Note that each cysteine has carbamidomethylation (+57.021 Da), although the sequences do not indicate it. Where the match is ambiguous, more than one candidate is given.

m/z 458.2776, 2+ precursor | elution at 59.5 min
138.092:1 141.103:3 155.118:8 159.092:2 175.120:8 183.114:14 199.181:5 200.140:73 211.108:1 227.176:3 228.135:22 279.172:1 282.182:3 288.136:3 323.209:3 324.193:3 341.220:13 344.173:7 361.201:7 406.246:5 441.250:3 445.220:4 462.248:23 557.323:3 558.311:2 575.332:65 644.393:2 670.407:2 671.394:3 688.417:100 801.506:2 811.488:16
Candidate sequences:
- NLLLTWR [80%]
- NIILTWR [20%]
Precursor neutral mass: 914.541 Da
Peak assignments (top candidate):
immonium W: 159.092
y1: 175.120
internal LL-CO: 199.181
a2: 200.140
b2-NH3: 211.108
internal LL: 227.176
b2: 228.135
internal TW: 288.136
b3-H2O: 323.209
b3-NH3: 324.193
b3: 341.220
y2-NH3: 344.173
y2: 361.201
y3-NH3: 445.220
y3: 462.248
y4-H2O: 557.323
y4-NH3: 558.311
y4: 575.332
y5-H2O: 670.407
y5-NH3: 671.394
y5: 688.417
y6: 801.506

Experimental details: The sample was prepared from Homo sapiens. For these spectra the fragmentation method was HCD.